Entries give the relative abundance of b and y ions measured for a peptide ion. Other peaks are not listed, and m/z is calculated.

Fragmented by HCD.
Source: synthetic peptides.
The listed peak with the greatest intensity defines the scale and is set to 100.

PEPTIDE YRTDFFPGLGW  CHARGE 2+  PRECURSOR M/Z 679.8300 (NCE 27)
205.097	31	y1
262.119	61	y2
320.172	1	b2
375.203	5	y3
415.695	2	b6²⁺
432.224	2	y4
464.222	2	b7²⁺
492.732	6	b8²⁺
529.277	75	y5
536.246	7	b4
549.274	4	b9²⁺
577.785	4	b10²⁺
676.345	9	y6
683.315	16	b5
830.383	100	b6
927.436	2	b7
984.457	38	b8
1097.542	68	b9
1154.563	44	b10

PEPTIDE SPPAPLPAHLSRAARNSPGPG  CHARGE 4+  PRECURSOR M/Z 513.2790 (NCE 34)
173.092	6	y2
185.092	16	b2
230.114	1	y3
282.145	2	b3
327.166	3	y4
353.182	2	b4
414.198	1	y5
440.569	6	y13³⁺
450.235	1	b5
464.248	1	y14³⁺
496.599	27	y15³⁺
534.294	2	y16³⁺
535.279	2	y11²⁺
546.306	1	b16³⁺
563.319	1	b6
566.645	9	y17³⁺
590.324	4	y18³⁺
591.821	8	y12²⁺
622.675	3	y19³⁺
648.365	1	b13²⁺
655.026	1	y20³⁺
660.350	10	y13²⁺
683.883	1	b14²⁺
695.869	7	y14²⁺
744.395	100	y15²⁺
755.379	1	y8
800.937	10	y16²⁺
826.417	1	y9
849.463	62	y17²⁺
884.982	11	y18²⁺

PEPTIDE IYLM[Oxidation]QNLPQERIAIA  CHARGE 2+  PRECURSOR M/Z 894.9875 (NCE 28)
203.139	6	y2
274.176	1	y3
277.155	32	b2
387.260	1	y4
390.239	15	b3
449.261	1	y8²⁺
537.274	11	b4
543.361	10	y5
626.854	1	y11²⁺
665.333	5	b5
672.404	6	y6
700.372	2	y12²⁺
701.861	21	b11²⁺
756.914	3	y13²⁺
758.403	14	b12²⁺
779.376	15	b6
793.922	27	b13²⁺
800.462	4	y7
838.445	1	y14²⁺
850.464	7	b14²⁺
892.460	19	b7
897.515	100	y8
989.512	1	b8
1010.599	13	y9
1117.571	1	b9
1124.642	13	y10
1252.701	13	y11
1399.736	6	y12
1402.715	1	b11
1512.820	4	y13
1515.799	1	b12
1586.836	2	b13

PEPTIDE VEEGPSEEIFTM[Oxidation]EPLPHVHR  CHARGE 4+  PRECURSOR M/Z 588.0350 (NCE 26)
175.119	7	y1
229.118	20	b2
312.178	8	y2
323.183	7	y5²⁺
358.161	4	b3
377.862	2	y9³⁺
379.725	1	y6²⁺
411.246	4	y3
411.545	8	y10³⁺
415.182	4	b4
428.251	12	y7²⁺
460.568	18	y11³⁺
492.772	3	y8²⁺
498.262	3	y12³⁺
512.235	2	b5
548.305	2	y4
566.290	28	y9²⁺
599.267	4	b6
616.814	61	y10²⁺
645.358	20	y5
645.652	5	y16³⁺
664.660	2	y17³⁺
690.348	100	y11²⁺
707.674	1	y18³⁺
728.310	11	b7
746.890	20	y12²⁺
758.442	1	y6
811.411	11	y13²⁺
855.495	19	y7
857.352	39	b8
875.933	2	y14²⁺
919.449	2	y15²⁺
970.436	11	b9
984.537	4	y8
996.486	1	y17²⁺
1117.505	2	b10
1131.573	1	y9
1232.620	1	y10

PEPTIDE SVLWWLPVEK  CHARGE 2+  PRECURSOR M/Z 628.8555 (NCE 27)
147.113	3	y1
187.108	57	b2
276.155	5	y2
300.192	22	b3
375.224	1	y3
386.224	1	y6²⁺
472.277	74	y4
479.263	14	y7²⁺
486.271	19	b4
535.805	9	y8²⁺
585.361	39	y5
672.350	4	b5
771.440	100	y6
785.434	2	b6
957.519	61	y7
1070.603	25	y8

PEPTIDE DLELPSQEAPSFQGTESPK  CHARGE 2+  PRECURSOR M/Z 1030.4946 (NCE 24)
229.118	13	b2
244.166	5	y2
331.198	4	y3
358.161	50	b3
460.240	1	y4
471.245	13	b4
568.298	3	b5
618.309	5	y6
703.333	1	y13²⁺
746.368	3	y7
746.849	1	y14²⁺
783.388	3	b7
795.376	100	y15²⁺
851.918	34	y16²⁺
893.436	3	y8
912.431	8	b8
916.439	2	y17²⁺
980.468	2	y9
983.468	10	b9
1077.521	48	y10
1148.558	20	y11
1277.601	13	y12
1405.659	4	y13
1492.691	4	y14
1589.744	43	y15
1702.828	1	y16

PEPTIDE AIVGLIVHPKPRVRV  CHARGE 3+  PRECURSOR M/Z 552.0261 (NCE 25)
118.086	3	y1
185.128	34	b2
284.197	9	b3
341.218	8	b4
426.282	6	y7²⁺
454.302	7	b5
494.812	13	y8²⁺
529.357	1	y4
544.346	28	y9²⁺
567.386	2	b6
600.888	38	y10²⁺
657.430	15	y11²⁺
685.941	91	y12²⁺
735.475	100	y13²⁺
803.514	2	b8

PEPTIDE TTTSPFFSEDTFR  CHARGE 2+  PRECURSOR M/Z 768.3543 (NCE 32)
203.103	26	b2
304.150	2	b3
322.187	3	y2
391.182	2	b4
423.235	17	y3
488.235	1	b5
524.740	1	y8²⁺
538.262	8	y4
573.267	36	y9²⁺
616.783	5	y10²⁺
667.305	7	y5
667.307	7	y11²⁺
754.337	33	y6
901.405	38	y7
1048.473	23	y8
1145.526	100	y9
1214.521	2	b11
1232.558	21	y10
1333.606	21	y11
1434.654	1	y12

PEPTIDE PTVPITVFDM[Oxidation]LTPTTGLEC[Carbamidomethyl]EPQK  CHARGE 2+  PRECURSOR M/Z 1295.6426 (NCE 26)
147.113	1	y1
199.108	4	b2
298.176	10	b3
372.224	36	y3
395.229	5	b4
501.267	5	y4
508.313	11	b5
609.361	11	b6
661.297	12	y5
708.429	13	b7
790.340	11	y6
855.497	5	b8
903.424	3	y7
960.445	15	y8
970.524	12	b9
1041.990	1	y18²⁺
1061.493	8	y9
1117.560	4	b10
1147.058	58	y20²⁺
1162.541	2	y10
1196.592	8	y21²⁺
1230.644	8	b11
1259.594	100	y11
1331.692	19	b12
1360.641	33	y12
1473.725	11	y13
1529.792	1	b14
1620.761	11	y14
1630.840	2	b15
1735.788	11	y15
1800.945	1	b17
1882.856	18	y16
1981.925	4	y17

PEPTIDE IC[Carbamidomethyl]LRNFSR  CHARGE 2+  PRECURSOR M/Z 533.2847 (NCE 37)
175.119	100	y1
262.151	15	y2
274.122	43	b2
340.185	4	y5²⁺
396.727	28	y6²⁺
409.219	12	y3
476.743	21	y7²⁺
523.262	33	y4
543.307	11	b4
657.350	11	b5
804.419	9	b6
891.451	18	b7
952.478	4	y7